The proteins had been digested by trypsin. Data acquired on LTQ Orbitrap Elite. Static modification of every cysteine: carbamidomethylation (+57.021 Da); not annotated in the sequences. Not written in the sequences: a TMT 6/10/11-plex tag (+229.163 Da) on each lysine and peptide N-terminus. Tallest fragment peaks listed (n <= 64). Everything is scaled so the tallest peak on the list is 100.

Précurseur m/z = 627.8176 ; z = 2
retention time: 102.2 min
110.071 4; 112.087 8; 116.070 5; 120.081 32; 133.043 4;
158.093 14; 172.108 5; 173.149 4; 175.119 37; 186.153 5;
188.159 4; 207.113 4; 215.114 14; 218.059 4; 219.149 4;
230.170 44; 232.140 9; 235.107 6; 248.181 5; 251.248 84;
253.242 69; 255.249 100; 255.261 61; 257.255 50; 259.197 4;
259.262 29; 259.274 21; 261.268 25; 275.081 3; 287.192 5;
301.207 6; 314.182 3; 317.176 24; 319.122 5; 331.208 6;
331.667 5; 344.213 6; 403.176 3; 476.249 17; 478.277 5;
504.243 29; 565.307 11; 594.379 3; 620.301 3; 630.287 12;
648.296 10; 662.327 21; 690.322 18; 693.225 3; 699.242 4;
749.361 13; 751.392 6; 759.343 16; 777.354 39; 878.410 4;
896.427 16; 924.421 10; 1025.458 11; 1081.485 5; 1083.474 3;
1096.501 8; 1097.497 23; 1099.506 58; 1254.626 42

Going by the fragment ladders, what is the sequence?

Charge 2+ and m/z 627.8176 put the neutral mass of the precursor at 1253.621 Da.

y series | from C-terminus | start H2O + H+ (19.018):
y1 175.119: +156.101 = R
y2 232.140: +57.021 = G
y3 331.208: +99.068 = V
y4 478.277: +147.069 = F
y5 565.307: +87.030 = S
y6 751.392: +186.085 = W
Delta (MH+ - last y): 503.24 = a gap (could be C(+57.02) + N, after taking off the terminal +229.16, in either order)

We read the b series from the N-terminus, starting from a proton (1.007):
b1 287.192: +286.185 = G with the terminal +229.16
b2 344.213: +57.021 = G
b3 504.243: +160.030 = C(+57.02)
b4 690.322: +186.079 = W
b5 777.354: +87.032 = S
b6 924.421: +147.067 = F
Step from the last b ion to MH+ less water: 312.20 = a mass that would fit R + R

The peptide GGCWSFVGR is the match, with a theoretical mass of 1253.618 Da.

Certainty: very high, 99%
Fragment matches: immonium R-NH3 = 112.087, immonium F = 120.081, immonium C(cam) = 133.043, y1-NH3 = 158.093, y1 = 175.119, y2-NH3 = 215.114, intact tag = 230.170, y2 = 232.140, a1 = 259.197, b1 = 287.192, y3-NH3 = 314.182, y3 = 331.208, b2 = 344.213, a3 = 476.249, y4 = 478.277, b3 = 504.243, y5 = 565.307, a4 = 662.327, b4 = 690.322, a5 = 749.361, y6 = 751.392, b5-H2O = 759.343, b5 = 777.354, a6 = 896.427, b6 = 924.421, parent = 1254.626